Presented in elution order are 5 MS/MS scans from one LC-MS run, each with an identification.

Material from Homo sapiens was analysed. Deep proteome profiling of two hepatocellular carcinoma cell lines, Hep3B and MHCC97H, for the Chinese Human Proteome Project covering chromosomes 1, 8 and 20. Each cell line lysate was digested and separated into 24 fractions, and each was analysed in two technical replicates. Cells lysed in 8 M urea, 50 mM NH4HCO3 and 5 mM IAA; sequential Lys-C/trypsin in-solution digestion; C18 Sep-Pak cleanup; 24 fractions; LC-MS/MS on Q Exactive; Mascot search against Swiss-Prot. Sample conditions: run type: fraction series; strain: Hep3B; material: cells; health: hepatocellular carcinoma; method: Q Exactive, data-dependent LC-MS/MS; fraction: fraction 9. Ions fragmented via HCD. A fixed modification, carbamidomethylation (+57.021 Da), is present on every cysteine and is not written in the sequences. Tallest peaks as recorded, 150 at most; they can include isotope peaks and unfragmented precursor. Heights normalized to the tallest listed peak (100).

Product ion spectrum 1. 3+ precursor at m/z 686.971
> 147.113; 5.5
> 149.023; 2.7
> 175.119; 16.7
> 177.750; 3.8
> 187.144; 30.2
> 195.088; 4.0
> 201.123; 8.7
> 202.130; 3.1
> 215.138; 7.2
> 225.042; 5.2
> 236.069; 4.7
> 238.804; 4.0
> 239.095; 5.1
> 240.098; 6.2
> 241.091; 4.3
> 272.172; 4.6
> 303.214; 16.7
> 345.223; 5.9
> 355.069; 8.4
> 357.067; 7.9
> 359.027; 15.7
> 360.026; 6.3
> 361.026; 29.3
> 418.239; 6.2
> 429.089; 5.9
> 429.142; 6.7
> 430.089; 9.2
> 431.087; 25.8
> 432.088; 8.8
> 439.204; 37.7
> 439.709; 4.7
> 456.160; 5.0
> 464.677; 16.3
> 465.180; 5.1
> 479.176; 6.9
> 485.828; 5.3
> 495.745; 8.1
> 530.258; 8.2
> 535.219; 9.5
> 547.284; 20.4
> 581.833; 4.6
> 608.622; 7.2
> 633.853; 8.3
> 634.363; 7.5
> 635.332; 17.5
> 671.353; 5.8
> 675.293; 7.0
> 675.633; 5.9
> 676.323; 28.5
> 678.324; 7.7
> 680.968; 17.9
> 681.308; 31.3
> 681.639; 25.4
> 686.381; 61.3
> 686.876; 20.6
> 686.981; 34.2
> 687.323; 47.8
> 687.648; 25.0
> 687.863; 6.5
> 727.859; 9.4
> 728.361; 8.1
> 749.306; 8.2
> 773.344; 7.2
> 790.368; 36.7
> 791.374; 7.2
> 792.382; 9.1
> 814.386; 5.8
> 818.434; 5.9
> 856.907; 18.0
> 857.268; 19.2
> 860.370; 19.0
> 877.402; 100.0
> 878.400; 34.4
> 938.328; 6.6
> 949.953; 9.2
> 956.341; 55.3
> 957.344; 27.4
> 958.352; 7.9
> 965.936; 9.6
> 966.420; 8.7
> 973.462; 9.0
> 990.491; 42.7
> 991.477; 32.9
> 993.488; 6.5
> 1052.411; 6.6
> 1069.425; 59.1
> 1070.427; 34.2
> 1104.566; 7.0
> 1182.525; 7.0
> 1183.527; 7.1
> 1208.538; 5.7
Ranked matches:
1. CGQ(deam)EEHDVLLSNEEDRK - 99%
Chemical formula: C82H131N25O35S; Monoisotopic mass: 2057.8960 Da; Protein: Testin (TES, Q9UGI8)
Matched peaks:
147.113: y1
303.214: y2
418.239: y3
547.284: y4
676.323: y5
790.368: y6
877.402: y7
439.204: y7(2+)
990.491: y8
495.745: y8(2+)
727.859: y12(2+)
792.382: y13(2+)
856.907: y14(2+)
949.953: y16(2+)
857.268: b7
429.142: b7(2+)
956.341: b8
1069.425: b9
535.219: b9(2+)
1182.525: b10
530.258: y4-NH3
773.344: y6-NH3
860.370: y7-NH3
973.462: y8-NH3
938.328: b8-H2O
1052.411: b9-NH3
680.968: p-H2O(3+)
681.308: p-NH3(3+)
201.123: internal LS
439.709: y7(2+) isotope
681.639: p-NH3(3+) isotope
728.361: y12(2+) isotope
791.374: y6 isotope
878.400: y7 isotope
957.344: b8 isotope
958.352: b8 2nd isotope
1070.427: b9 isotope
1183.527: b10 isotope

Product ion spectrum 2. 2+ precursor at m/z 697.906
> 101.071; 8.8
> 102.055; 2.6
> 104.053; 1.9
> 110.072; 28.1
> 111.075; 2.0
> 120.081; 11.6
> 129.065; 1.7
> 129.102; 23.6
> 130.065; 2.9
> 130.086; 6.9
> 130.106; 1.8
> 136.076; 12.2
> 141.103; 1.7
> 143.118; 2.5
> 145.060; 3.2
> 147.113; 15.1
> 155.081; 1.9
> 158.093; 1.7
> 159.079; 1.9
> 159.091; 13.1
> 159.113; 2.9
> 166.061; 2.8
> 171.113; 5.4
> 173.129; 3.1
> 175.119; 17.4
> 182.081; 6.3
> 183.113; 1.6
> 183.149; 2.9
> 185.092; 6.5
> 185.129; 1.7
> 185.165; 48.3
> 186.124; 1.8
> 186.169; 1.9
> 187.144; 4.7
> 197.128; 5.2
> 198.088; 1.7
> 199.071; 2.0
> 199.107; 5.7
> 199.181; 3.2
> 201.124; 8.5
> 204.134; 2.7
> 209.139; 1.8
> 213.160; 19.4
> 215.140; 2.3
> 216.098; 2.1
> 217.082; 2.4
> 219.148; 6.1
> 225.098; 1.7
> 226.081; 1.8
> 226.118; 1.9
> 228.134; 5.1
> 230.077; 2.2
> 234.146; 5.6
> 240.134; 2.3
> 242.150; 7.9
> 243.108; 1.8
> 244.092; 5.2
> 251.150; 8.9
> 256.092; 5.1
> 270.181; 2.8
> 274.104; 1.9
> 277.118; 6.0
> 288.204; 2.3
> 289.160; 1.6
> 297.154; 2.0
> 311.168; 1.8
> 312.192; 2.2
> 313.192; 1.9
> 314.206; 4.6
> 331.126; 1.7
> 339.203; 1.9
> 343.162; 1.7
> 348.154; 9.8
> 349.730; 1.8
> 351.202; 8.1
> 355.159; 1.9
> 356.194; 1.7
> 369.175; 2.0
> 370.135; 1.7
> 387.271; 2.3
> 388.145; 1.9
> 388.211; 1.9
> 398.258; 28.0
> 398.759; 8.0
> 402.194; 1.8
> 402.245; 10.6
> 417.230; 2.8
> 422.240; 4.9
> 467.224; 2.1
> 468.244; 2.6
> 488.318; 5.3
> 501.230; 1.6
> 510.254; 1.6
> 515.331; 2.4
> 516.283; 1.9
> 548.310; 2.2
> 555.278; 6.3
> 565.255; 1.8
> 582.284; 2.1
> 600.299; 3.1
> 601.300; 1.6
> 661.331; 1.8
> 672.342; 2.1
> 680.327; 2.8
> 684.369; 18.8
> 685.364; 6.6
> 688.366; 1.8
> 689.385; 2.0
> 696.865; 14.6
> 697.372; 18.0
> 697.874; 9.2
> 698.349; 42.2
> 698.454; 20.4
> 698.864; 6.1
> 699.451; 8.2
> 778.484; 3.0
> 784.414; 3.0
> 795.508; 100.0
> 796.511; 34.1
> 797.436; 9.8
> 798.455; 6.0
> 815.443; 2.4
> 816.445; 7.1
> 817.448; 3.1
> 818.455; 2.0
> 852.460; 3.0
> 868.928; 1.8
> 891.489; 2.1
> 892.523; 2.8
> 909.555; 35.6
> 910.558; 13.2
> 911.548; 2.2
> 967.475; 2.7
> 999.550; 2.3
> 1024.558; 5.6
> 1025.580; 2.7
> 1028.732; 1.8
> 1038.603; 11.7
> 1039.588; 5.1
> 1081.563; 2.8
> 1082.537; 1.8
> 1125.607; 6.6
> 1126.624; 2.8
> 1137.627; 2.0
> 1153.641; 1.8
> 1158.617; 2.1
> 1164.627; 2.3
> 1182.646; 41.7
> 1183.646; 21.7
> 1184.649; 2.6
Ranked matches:
1. LVGSENPPLTVIR - 99%
Chemical formula: C62H107N17O19; Monoisotopic mass: 1393.7929 Da; Protein: Ras GTPase-activating-like protein IQGAP2 (IQGAP2, Q13576)
Matched peaks:
175.119: y1
288.204: y2
387.271: y3
488.318: y4
349.730: y6(2+)
795.508: y7
398.258: y7(2+)
909.555: y8
1038.603: y9
1182.646: y11
213.160: b2
270.181: b3
600.299: b6
158.093: y1-NH3
778.484: y7-NH3
892.523: y8-NH3
1164.627: y11-H2O
339.203: b4-H2O
468.244: b5-H2O
582.284: b6-H2O
680.327: b7-NH3
185.165: a2
689.385: p-NH3(2+)
145.060: internal GS
173.129: internal TV-CO
183.113: internal TV-H2O
187.144: internal LT-CO
197.128: internal LT-H2O
199.071: internal SE-H2O
201.124: internal TV
215.140: internal LT
216.098: internal EN-CO
217.082: internal SE
226.081: internal EN-H2O
244.092: internal EN
256.092: internal GSE-H2O
274.104: internal GSE
312.192: internal PLT
314.206: internal LTV
331.126: internal SEN
388.145: internal GSEN
422.240: internal NPPL
102.055: imm(E)
186.169: a2 isotope
398.759: y7(2+) isotope
601.300: b6 isotope
796.511: y7 isotope
910.558: y8 isotope
1183.646: y11 isotope
1184.649: y11 2nd isotope

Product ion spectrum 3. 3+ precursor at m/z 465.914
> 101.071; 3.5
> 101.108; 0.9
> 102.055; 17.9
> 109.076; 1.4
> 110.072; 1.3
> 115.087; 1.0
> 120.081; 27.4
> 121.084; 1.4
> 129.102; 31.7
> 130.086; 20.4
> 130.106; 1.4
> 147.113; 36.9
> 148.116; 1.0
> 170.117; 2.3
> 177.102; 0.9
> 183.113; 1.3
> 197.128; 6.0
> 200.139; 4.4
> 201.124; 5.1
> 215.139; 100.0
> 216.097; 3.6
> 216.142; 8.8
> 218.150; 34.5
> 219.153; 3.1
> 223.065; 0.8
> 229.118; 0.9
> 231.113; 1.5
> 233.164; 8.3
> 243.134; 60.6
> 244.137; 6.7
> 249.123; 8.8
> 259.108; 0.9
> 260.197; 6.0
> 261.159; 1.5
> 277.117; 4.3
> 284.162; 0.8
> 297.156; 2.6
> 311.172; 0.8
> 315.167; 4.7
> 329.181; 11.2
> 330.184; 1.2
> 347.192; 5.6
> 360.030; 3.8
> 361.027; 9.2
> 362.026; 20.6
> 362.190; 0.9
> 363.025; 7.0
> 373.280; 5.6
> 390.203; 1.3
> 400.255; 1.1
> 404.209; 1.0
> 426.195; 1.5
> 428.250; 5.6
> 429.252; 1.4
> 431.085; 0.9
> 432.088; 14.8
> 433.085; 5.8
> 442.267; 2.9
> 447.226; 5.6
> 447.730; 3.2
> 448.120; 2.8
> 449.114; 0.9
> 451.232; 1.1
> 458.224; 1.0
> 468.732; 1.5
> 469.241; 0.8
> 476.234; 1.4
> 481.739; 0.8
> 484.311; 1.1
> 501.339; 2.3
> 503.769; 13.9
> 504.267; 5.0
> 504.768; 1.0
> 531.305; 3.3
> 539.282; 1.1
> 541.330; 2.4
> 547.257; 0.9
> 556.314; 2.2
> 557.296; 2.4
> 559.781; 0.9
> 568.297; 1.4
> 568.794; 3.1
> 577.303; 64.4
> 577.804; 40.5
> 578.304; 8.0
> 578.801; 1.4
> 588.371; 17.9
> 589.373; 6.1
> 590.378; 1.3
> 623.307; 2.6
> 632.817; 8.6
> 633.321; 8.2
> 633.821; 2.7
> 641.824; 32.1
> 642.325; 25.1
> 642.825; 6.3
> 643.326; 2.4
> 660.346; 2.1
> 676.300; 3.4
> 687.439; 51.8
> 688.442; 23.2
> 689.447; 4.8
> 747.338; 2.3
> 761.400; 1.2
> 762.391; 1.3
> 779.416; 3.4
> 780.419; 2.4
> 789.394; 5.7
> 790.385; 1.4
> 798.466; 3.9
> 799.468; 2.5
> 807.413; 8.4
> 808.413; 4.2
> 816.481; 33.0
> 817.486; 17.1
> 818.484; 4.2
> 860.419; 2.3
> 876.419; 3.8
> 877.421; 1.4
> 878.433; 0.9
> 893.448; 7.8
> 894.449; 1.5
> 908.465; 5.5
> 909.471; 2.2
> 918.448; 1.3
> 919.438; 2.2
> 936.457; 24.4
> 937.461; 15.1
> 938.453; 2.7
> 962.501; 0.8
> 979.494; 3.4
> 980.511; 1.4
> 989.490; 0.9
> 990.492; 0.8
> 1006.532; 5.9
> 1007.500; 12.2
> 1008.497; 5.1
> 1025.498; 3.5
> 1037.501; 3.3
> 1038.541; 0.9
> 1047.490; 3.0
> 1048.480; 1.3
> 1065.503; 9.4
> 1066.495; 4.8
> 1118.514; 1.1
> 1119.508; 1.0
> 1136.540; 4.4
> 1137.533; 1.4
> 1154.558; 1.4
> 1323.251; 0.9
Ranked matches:
1. LEFLNRFEEAK - 99%
Chemical formula: C64H98N16O19; Monoisotopic mass: 1394.7194 Da; Protein: Stress-induced-phosphoprotein 1 (STIP1, P31948)
Matched peaks:
147.113: y1
218.150: y2
347.192: y3
476.234: y4
623.307: y5
893.448: y7
447.226: y7(2+)
1006.532: y8
503.769: y8(2+)
577.303: y9(2+)
641.824: y10(2+)
243.134: b2
390.203: b3
129.102: y1-H2O
130.086: y1-NH3
200.139: y2-H2O
201.124: y2-NH3
329.181: y3-H2O
458.224: y4-H2O
761.400: y6-H2O
876.419: y7-NH3
568.297: y9-H2O(2+)
568.794: y9-NH3(2+)
632.817: y10-H2O(2+)
215.139: a2
233.164: internal FL-CO
249.123: internal EF-CO
259.108: internal EF-H2O
261.159: internal FL
277.117: internal EF
531.305: internal FLNR
101.108: imm(K)
102.055: imm(E)
120.081: imm(F)
121.084: imm(F) isotope
130.106: y1-H2O isotope
148.116: y1 isotope
216.142: a2 isotope
219.153: y2 isotope
244.137: b2 isotope
330.184: y3-H2O isotope
447.730: y7(2+) isotope
504.267: y8(2+) isotope
504.768: y8(2+) 2nd isotope
577.804: y9(2+) isotope
578.304: y9(2+) 2nd isotope
578.801: y9(2+) 3rd isotope
633.321: y10-H2O(2+) isotope
633.821: y10-H2O(2+) 2nd isotope
642.325: y10(2+) isotope
642.825: y10(2+) 2nd isotope
643.326: y10(2+) 3rd isotope
877.421: y7-NH3 isotope
894.449: y7 isotope

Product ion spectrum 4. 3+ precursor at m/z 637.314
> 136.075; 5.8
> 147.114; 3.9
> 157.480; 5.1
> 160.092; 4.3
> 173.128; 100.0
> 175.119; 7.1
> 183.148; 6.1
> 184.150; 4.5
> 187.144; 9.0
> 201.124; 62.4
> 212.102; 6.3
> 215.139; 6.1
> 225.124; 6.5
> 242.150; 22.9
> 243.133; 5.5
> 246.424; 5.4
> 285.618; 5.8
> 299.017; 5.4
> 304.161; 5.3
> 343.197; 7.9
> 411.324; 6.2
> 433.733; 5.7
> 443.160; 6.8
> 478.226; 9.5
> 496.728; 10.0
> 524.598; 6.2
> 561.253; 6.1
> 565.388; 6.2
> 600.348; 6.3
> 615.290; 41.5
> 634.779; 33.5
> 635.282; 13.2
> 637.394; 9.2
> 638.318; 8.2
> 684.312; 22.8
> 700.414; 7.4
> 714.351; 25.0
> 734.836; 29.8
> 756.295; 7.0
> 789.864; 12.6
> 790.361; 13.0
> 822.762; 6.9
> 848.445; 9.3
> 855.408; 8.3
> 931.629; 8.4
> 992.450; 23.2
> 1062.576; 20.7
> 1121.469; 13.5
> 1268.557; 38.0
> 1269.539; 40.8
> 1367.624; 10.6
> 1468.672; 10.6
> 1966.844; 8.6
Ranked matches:
1. TVLQTVFEDYVHSSER - 99%
Chemical formula: C84H128N22O29; Monoisotopic mass: 1908.9218 Da; Protein: ATP-dependent DNA helicase DDX31 (DDX31, Q9H8H2)
Matched peaks:
175.119: y1
304.161: y2
478.226: y4
615.290: y5
714.351: y6
992.450: y8
496.728: y8(2+)
1121.469: y9
561.253: y9(2+)
1268.557: y10
634.779: y10(2+)
1367.624: y11
684.312: y11(2+)
1468.672: y12
734.836: y12(2+)
855.408: y14(2+)
201.124: b2
789.864: y13-H2O(2+)
173.128: a2
242.150: internal LQ
343.197: internal LQT
136.075: imm(Y)
635.282: y10(2+) isotope
790.361: y13-H2O(2+) isotope

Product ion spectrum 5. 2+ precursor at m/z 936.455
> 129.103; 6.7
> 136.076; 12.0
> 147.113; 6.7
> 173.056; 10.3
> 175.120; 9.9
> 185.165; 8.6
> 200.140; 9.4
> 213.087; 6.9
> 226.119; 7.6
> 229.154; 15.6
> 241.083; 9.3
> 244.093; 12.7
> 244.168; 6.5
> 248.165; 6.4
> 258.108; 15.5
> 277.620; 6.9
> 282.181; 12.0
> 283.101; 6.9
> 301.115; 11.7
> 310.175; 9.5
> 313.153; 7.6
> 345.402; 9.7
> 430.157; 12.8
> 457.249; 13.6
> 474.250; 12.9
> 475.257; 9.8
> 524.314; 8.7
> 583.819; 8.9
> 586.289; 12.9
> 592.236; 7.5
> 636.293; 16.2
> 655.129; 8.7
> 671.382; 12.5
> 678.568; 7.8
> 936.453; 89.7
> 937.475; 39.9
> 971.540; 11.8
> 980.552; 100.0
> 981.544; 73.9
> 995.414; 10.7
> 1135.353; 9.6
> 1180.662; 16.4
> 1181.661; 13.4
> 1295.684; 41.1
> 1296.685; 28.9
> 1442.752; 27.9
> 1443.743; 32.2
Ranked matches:
1. GDQEFDSLPALLEFYK - 99%
Chemical formula: C87H126N18O28; Monoisotopic mass: 1870.8989 Da; Protein: Adapter molecule crk (CRK, P46108)
Matched peaks:
147.113: y1
310.175: y2
457.249: y3
586.289: y4
980.552: y8
1180.662: y10
1295.684: y11
1442.752: y12
173.056: b2
301.115: b3
430.157: b4
129.103: y1-H2O
283.101: b3-H2O
936.453: p(2+)
244.093: internal DQ
258.108: internal QE
282.181: internal LPA
136.076: imm(Y)
1181.661: y10 isotope
1296.685: y11 isotope
1443.743: y12 isotope